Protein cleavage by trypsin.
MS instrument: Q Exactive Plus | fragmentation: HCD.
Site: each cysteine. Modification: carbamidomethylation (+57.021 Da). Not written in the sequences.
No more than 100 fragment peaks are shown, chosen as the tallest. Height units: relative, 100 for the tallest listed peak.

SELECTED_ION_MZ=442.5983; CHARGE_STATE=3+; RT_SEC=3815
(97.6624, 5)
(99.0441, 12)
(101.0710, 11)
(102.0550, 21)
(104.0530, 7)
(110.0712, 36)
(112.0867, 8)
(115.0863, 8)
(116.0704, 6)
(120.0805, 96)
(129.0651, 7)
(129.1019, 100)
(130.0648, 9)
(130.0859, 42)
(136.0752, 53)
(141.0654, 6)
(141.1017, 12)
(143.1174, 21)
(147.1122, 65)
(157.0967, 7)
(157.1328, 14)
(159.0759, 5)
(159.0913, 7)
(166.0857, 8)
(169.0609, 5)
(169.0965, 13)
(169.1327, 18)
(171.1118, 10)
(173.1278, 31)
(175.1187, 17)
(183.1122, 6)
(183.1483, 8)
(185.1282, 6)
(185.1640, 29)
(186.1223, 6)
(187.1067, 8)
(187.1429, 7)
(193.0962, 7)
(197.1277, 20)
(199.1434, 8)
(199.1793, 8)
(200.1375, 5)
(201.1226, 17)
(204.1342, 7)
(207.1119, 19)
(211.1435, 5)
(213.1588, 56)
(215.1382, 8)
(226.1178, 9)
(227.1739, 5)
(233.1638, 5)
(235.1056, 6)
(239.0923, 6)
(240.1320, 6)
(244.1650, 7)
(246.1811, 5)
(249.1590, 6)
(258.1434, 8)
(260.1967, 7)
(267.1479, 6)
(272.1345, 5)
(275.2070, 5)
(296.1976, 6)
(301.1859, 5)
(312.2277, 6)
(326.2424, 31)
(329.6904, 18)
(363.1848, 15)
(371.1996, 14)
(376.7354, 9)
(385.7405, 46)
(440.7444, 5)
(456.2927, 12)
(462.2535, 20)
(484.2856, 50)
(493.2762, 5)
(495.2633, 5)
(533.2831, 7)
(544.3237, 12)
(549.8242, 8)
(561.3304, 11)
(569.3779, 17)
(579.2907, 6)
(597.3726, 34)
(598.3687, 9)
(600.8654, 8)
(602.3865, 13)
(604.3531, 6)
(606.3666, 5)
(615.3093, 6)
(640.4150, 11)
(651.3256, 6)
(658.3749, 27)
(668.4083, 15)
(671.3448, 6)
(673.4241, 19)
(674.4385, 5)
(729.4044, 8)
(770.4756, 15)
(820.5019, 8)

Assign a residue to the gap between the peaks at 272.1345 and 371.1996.
The step is 99.0651; valine (V) has residue mass 99.0684 and matches it.

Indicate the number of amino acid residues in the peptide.
A total of 12 residues.

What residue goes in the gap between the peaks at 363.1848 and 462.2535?
For a gap of 99.0687, the match is valine (V), with residue mass 99.0684.

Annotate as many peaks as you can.
147.1122 [y1 +K], 363.1848 [y3 +SE], 462.2535 [y4 +V], 658.3749 [y6 +PV], 329.6904 [y6(2+)], 729.4044 [y7 +A], 272.1345 [b2 +RD], 371.1996 [b3 +V], 484.2856 [b4 +I], 597.3726 [b5 +I], 668.4083 [b6 +A], 129.1019 [y1-18], 130.0859 [y1-17], 258.1434 [y2-18], 456.2927 [a4], 569.3779 [a5], 640.4150 [a6], 296.1976 [PVV internal], 326.2424 [VII internal], 102.0550 [immonium E], 112.0867 [immonium R-17]

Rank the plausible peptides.
RDVIIAPVVSEK, very strong

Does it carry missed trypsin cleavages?
1 skipped, after R1.

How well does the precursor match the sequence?
The error is +1.2 ppm relative to the theoretical m/z of 442.5978.

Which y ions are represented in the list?
y1, y3, y4, y6 and y7.